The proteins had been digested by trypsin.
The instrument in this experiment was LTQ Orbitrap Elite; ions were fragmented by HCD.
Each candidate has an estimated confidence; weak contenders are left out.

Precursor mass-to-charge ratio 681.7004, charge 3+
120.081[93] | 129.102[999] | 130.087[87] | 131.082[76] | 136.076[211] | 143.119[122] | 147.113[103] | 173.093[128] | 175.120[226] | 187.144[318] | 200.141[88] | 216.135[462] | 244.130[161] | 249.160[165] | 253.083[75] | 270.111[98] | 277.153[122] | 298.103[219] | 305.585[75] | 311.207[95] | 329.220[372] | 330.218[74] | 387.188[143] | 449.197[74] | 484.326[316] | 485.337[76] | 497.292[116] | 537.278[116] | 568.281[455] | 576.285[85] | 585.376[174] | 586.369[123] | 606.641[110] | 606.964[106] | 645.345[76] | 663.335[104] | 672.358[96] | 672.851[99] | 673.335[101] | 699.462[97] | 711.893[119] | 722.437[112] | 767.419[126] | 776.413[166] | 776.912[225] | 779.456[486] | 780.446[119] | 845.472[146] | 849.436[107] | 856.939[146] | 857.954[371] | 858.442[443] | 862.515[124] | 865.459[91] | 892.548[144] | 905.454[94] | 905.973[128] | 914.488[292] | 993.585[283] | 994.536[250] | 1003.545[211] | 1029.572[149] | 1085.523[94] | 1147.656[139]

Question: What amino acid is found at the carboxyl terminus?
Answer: Arginine (R)

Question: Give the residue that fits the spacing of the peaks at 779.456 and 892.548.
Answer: The interval measures 113.092 and matches leucine or isoleucine (L/I), residue mass 113.084.

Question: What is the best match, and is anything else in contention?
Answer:
1) SKIYEDNSLTIGHTPLVR: secure, 99%

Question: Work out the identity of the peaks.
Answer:
175.120  y1
484.326  y4
585.376  y5
722.437  y6
779.456  y7
892.548  y8
993.585  y9
497.292  y9(2+)
711.893  y13(2+)
776.413  y14(2+)
857.954  y15(2+)
914.488  y16(2+)
216.135  b2
329.220  b3
576.285  b10(2+)
849.436  y15-17(2+)
905.973  y16-17(2+)
311.207  b3-18
136.076  Imm-Y
776.912  y14(2+) M+1

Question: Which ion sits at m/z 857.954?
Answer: m/z 857.954 is y15(2+): the last 15 residues (YEDNSLTIGHTPLVR), charge 2+.

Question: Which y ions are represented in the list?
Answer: y1, y4, y5, y6, y7, y8, y9, y13, y14, y15 and y16.

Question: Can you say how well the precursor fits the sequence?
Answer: With a calculated m/z of 681.7005, the error comes to -0.1 ppm.

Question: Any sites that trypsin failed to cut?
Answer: Missed sites: 1, after K2.